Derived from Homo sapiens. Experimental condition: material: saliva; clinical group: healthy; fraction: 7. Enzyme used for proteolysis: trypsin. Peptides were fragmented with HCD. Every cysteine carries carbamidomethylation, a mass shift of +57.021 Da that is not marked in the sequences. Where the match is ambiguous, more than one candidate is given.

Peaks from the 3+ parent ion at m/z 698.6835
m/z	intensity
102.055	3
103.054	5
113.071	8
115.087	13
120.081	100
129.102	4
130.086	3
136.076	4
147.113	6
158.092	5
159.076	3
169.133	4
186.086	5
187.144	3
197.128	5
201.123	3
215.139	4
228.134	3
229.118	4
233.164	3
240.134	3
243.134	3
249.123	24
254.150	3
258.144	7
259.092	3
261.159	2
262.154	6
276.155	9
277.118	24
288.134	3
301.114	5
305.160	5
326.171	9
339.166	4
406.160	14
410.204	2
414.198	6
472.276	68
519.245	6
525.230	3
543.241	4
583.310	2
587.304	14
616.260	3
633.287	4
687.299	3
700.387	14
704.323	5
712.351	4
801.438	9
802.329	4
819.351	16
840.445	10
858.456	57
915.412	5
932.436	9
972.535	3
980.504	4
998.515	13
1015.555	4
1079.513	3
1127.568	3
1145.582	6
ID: FEELNADLFR(cit)GTLDPVEK
Estimated confidence: secure, 99%
Competing matches: none found
PTMs: citrullination on R10 | Elemental formula: C94H144N22O32 | Theoretical neutral mass: 2093.0317 Da | Precursor mass error: -1.4 ppm | Cleavages seen: 15 of 17 | From protein: Heat shock cognate 71 kDa protein (HSPA8, P11142) | Stretches of unproven order: F1-E2, P15-V16
Ion assignments: 102.055 Imm-E, 120.081 Imm-F, 129.102 y1-H2O+, 130.086 y1-NH3+, 147.113 y1+, 158.092 int NA-CO, 159.076 int GT, 169.133 int PV-CO, 186.086 int NA, 187.144 int TL-CO, 197.128 int PV, 201.123 int DL-CO, 215.139 int TL, 228.134 int LN, 229.118 int DL, 233.164 int LF-CO, 243.134 int EL, 249.123 a2+, 258.144 y2-H2O+, 259.092 int EE, 261.159 int LF, 276.155 y2+, 277.118 b2+, 301.114 int NAD, 305.160 int FR(cit), 326.171 int LDP, 406.160 b3+, 414.198 int LNAD, 472.276 y4+, 519.245 b4+, 587.304 y5+, 616.260 b5-NH3+, 633.287 b5+, 687.299 b6-NH3+, 700.387 y6+, 704.323 b6+, 801.438 y7+, 802.329 b7-NH3+, 819.351 b7+, 840.445 y8-H2O+, 858.456 y8+, 915.412 b8-NH3+, 932.436 b8+, 998.515 y9-NH3+, 1079.513 b9+, 1145.582 y10-NH3+